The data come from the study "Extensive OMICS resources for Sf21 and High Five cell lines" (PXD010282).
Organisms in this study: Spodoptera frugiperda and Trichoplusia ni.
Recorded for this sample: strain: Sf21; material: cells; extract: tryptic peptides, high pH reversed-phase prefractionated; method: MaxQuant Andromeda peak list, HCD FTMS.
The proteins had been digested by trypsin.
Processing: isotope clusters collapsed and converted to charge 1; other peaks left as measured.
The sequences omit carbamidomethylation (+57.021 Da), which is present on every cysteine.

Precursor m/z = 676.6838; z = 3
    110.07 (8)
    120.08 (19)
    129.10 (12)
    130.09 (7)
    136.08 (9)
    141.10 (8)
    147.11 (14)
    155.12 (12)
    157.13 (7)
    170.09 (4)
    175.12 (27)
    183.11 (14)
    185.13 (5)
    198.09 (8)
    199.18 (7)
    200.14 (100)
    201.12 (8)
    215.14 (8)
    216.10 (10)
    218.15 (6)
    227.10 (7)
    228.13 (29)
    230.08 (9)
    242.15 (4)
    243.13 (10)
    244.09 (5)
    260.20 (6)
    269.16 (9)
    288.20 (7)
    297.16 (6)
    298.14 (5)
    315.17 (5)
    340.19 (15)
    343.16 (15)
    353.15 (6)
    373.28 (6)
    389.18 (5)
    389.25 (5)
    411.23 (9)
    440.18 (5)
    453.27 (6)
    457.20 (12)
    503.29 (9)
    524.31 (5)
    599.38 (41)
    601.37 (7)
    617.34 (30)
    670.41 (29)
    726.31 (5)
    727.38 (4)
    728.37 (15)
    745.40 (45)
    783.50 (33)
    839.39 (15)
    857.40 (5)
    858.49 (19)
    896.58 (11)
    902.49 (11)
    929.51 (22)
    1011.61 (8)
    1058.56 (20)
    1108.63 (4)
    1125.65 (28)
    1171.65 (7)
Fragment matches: 175.12 = y1 | 288.20 = y2 | 389.25 = y3 | 503.29 = y4 | 617.34 = y5 | 745.40 = y6 | 858.49 = y7 | 929.51 = y8 | 1058.56 = y9 | 1171.65 = y10 | 216.10 = b3 | 315.17 = b4 | 857.40 = b9 | 727.38 = y6-H2O | 728.37 = y6-NH3 | 198.09 = b3-H2O | 297.16 = b4-H2O | 726.31 = b8-H2O | 839.39 = b9-H2O | 343.16 = int. VDQ
Candidate: GGTVDQDALIEALQNNTIR
Confidence in the match: 99%
Next best: none close
PTMs: none
Molecular formula: C84H142N26O32
Mass error: +0.6 ppm
Backbone bonds with an ion: 12 of 18
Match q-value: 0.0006
Measured neutral mass: 2027.030 Da